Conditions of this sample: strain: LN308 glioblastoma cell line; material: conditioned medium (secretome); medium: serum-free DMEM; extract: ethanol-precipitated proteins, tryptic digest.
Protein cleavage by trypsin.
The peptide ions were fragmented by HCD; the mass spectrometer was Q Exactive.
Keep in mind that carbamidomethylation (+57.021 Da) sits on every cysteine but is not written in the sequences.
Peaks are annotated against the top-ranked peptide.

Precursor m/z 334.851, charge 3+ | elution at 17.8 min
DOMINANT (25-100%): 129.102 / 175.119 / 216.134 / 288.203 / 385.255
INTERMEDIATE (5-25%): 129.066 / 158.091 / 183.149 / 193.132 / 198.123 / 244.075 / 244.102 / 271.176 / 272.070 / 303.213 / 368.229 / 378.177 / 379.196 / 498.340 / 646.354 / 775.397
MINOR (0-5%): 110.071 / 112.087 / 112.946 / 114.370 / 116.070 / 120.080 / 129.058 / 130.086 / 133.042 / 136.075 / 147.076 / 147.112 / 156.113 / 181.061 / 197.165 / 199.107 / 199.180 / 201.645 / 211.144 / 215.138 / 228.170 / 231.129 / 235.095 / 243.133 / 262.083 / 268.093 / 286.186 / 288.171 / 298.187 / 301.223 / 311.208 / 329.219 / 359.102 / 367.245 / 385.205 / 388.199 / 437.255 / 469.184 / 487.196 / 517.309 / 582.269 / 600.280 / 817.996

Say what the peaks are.
112.09: imm. R-NH3
133.04: imm. C(cam)
158.09: y_1-NH3
175.12: y_1
183.15: internal LP-CO
193.13: y_3++
198.12: internal SK-H2O
211.14: internal LP
216.13: internal SK
244.10: b_4-H2O++
262.08: a_2
271.18: y_2-NH3
272.07: b_2-H2O
288.20: y_2
311.21: internal SKL-H2O
329.22: internal SKL
359.10: b_3-H2O
367.25: y_3-H2O
368.23: y_3-NH3
385.26: y_3
437.26: y_7++
487.20: b_4-H2O
498.34: y_4
600.28: b_5-H2O

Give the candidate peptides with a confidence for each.
ECSKLPLR
Chance of being right: 99%